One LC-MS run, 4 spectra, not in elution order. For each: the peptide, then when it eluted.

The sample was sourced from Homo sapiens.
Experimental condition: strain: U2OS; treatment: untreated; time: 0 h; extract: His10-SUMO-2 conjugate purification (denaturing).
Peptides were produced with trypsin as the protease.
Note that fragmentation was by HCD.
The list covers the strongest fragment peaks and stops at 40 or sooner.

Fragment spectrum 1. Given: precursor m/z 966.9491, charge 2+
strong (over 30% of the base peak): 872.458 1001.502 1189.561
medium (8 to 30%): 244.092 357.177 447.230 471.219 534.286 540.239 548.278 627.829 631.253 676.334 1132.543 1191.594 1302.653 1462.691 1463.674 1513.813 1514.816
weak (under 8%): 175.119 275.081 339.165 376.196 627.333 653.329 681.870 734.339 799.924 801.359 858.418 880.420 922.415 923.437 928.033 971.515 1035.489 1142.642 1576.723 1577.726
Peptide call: [Carbamyl]-AELNC[Carbamidomethyl]LGMEPVQTANSR 99%
Labelled peaks: y1 at 175.119; b2 at 244.092; internal-NC[Carbamidomethyl] at 275.081; b3-H2O at 339.165; b3 at 357.177; y3 at 376.196; y4 at 447.230; b4 at 471.219; y5 at 548.278; b5 at 631.253; y6 at 676.334; b7 at 801.359; y8 at 872.458; y9 at 1001.502; y10 at 1132.543; y11 at 1189.561; y12 at 1302.653; y13 at 1462.691; y14 at 1576.723; y14 13C at 1577.726
Recorded at 63.6 min

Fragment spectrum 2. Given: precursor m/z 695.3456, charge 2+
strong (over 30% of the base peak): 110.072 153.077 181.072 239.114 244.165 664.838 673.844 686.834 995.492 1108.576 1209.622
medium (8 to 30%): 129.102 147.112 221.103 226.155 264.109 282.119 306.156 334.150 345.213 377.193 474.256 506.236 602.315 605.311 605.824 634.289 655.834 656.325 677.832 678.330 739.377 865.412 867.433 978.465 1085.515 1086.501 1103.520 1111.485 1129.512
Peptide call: [Carbamyl]-HTLQQHQETPK 99%
Labelled peaks: immonium H at 110.072; y1-H2O at 129.102; y1 at 147.112; a1 at 153.077; b1 at 181.072; y2-H2O at 226.155; y2 at 244.165; b2-H2O at 264.109; b2 at 282.119; y3 at 345.213; b3-H2O at 377.193; y4 at 474.256; b4-NH3 at 506.236; y5 at 602.315; y10²⁺ at 605.311; b5-NH3 at 634.289; parent-NH3²⁺ at 686.834; y6 at 739.377; y7 at 867.433; y8-NH3 at 978.465; y8 at 995.492; y9 at 1108.576; b9-NH3 at 1129.512; y10 at 1209.622
Recorded at 16.7 min

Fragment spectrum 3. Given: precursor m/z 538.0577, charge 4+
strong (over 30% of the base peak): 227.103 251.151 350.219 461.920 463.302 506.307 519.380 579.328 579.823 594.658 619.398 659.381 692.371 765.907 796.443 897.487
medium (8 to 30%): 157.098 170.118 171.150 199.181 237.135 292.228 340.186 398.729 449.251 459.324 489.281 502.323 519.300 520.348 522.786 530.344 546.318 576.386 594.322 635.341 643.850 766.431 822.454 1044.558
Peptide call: [Carbamyl]-LLVHLFPELFTHENLRK 90%
Labelled peaks: b1 at 157.098; internal-PE at 227.103; internal-VH at 237.135; internal-HL at 251.151; internal-PEL at 340.186; internal-LVH at 350.219; y6²⁺ at 398.729; y7²⁺ at 449.251; y11³⁺ at 461.920; internal-LVHL at 463.302; b4 at 506.307; y8²⁺ at 522.786; y4 at 530.344; y9²⁺ at 579.328; y14³⁺ at 594.322; b5 at 619.398; y10-NH3²⁺ at 635.341; y10²⁺ at 643.850; y5 at 659.381; y11²⁺ at 692.371; y12²⁺ at 765.907; y6 at 796.443; y13²⁺ at 822.454; y7 at 897.487; y8 at 1044.558
Recorded at 97.1 min

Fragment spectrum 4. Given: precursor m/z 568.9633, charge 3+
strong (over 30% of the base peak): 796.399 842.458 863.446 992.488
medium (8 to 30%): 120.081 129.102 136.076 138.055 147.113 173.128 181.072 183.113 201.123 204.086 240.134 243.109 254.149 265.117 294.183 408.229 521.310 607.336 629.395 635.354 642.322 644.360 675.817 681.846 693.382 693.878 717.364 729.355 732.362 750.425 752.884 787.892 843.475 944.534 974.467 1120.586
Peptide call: LSAANQKEPMNLNFK 99%
Labelled peaks: immonium F at 120.081; y1-H2O at 129.102; y1 at 147.113; a2 at 173.128; b2-H2O at 183.113; b2 at 201.123; internal-NQ at 243.109; b3-H2O at 254.149; y2 at 294.183; y3 at 408.229; y4 at 521.310; y5 at 635.354; y11²⁺ at 681.846; y12²⁺ at 717.364; y13²⁺ at 752.884; y14-NH3²⁺ at 787.892; y14²⁺ at 796.399; y7 at 863.446; y8-H2O at 974.467; y8 at 992.488; y9 at 1120.586
Recorded at 45.0 min